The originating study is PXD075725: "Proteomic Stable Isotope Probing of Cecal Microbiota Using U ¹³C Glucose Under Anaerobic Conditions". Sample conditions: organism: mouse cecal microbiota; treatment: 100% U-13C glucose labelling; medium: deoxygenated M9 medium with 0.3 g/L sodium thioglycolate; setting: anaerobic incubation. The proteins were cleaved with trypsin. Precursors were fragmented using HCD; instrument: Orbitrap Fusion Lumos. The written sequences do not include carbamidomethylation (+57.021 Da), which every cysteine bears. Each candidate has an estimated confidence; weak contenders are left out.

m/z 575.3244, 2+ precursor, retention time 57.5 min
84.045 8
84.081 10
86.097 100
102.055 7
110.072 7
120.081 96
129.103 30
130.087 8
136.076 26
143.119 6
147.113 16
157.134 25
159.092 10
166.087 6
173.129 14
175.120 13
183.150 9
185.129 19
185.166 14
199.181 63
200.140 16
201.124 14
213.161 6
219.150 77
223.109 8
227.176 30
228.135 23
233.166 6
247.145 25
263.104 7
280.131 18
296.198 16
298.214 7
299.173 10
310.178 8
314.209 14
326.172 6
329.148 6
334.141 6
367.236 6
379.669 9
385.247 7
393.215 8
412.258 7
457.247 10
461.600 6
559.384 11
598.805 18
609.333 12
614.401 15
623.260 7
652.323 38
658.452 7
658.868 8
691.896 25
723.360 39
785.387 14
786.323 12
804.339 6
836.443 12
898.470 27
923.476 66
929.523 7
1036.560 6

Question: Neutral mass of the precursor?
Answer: Neutral mass = 2 × (m/z − 1.00728) = 1148.634 Da.

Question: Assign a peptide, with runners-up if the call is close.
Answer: ILSLAGAYWR
Confidence in the match: 0.99

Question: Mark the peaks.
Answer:
mz,ion
86.097,imm L/I
923.476,y8
199.181,a2
723.360,y6
652.323,y5
227.176,b2
136.076,imm Y
296.198,b3-H2O
314.209,b3
175.120,y1
836.443,y7
159.092,imm W
385.247,int LSLA
1036.560,y9

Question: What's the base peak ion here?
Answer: For m/z 86.097, the assignment is imm L/I: the immonium ion of leucine or isoleucine.